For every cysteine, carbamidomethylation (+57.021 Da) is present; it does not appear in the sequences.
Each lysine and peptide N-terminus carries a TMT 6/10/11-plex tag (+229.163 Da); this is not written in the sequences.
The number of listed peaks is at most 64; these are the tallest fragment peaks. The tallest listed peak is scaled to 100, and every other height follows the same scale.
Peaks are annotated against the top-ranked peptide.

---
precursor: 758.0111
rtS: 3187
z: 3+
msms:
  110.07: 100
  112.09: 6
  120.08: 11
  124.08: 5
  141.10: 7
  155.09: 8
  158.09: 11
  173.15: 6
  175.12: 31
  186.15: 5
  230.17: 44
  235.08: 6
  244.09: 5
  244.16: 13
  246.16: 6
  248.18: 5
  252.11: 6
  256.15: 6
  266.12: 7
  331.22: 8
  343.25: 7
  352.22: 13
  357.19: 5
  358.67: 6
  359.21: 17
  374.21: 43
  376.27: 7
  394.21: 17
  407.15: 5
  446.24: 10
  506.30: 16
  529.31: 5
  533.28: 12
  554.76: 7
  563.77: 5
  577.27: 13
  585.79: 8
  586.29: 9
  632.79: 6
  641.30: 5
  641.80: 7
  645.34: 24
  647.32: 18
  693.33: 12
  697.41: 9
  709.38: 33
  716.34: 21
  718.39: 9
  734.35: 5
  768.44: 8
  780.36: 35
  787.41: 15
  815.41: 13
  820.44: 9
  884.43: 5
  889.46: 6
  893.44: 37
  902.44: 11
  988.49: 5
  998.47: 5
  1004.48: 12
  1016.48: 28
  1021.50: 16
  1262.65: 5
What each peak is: 175.12 [y1] | 246.16 [y2] | 374.21 [y3] | 693.33 [y6] | 780.36 [y7] | 893.44 [y8] | 1021.50 [y9] | 359.21 [b1] | 446.24 [b2] | 533.28 [b3] | 647.32 [b4] | 734.35 [b5] | 158.09 [y1-NH3] | 357.19 [y3-NH3] | 1004.48 [y9-NH3] | 716.34 [b5-H2O] | 815.41 [b6-H2O] | 902.44 [b7-H3PO4] | 1016.48 [b8-H3PO4] | 577.27 [b9-H3PO4 2+] | 641.30 [b10-H3PO4 2+] | 331.22 [a1] | 244.09 [internal DQ] | 252.11 [internal NH] | 266.12 [internal HQ] | 407.15 [internal SGFD] | 110.07 [imm. H] | 112.09 [imm. R-NH3] | 120.08 [imm. F] | 230.17 [cleaved tag] | 641.80 [b10-H3PO4 2+ 13C]
Putative peptide: ESSNSVS[Phospho]NHQLSGFDQAR [weak] or ESSNS[Phospho]VSNHQLSGFDQAR [weak]
From protein: HBS1-like protein (HBS1L, Q9Y450) | Organism: Homo sapiens | Precursor neutral mass: 2271.011 Da

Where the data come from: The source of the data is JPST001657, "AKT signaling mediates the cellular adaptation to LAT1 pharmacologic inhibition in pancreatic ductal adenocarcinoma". The origin of the sample is Homo sapiens. Protein cleavage by trypsin. Spectrometer: Q Exactive.